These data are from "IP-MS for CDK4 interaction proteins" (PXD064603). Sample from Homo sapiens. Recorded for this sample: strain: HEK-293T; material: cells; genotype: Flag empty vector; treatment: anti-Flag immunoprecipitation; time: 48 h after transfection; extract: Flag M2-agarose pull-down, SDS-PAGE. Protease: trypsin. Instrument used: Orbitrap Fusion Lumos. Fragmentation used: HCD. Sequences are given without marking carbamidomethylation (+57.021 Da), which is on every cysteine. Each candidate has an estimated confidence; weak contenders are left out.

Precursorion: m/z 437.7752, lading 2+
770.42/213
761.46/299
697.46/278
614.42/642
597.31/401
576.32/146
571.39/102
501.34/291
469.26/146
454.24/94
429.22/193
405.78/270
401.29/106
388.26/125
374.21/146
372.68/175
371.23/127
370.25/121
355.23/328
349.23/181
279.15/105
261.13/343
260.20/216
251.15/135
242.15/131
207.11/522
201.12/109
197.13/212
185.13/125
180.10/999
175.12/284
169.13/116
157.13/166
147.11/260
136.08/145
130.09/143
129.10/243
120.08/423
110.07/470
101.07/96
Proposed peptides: {"LM(ox)LLQIK": "very strong"}
Modifications: oxidation on M2
Error: +0.1 ppm
Share of listed intensity explained: 43%
Cleavages seen: 6 of 6
Residues the ladder does not order: none
Peak identities:
770.42/213 (?)
761.46/299 (y6)
697.46/278 (y6-CH4SO)
614.42/642 (y5)
597.31/401 (?)
576.32/146 (?)
571.39/102 (?)
501.34/291 (y4)
469.26/146 (?)
454.24/94 (?)
429.22/193 (?)
405.78/270 (p-CH4SO++)
401.29/106 (?)
388.26/125 (y3)
374.21/146 (b3)
372.68/175 (?)
371.23/127 (y3-NH3)
370.25/121 (y3-H2O)
355.23/328 (internal LLQ)
349.23/181 (?)
279.15/105 (?)
261.13/343 (b2)
260.20/216 (y2)
251.15/135 (?)
242.15/131 (?)
207.11/522 (?)
201.12/109 (?)
197.13/212 (b2-CH4SO)
185.13/125 (?)
180.10/999 (?)
175.12/284 (?)
169.13/116 (?)
157.13/166 (?)
147.11/260 (y1)
136.08/145 (?)
130.09/143 (y1-NH3)
129.10/243 (y1-H2O)
120.08/423 (?)
110.07/470 (?)
101.07/96 (imm Q)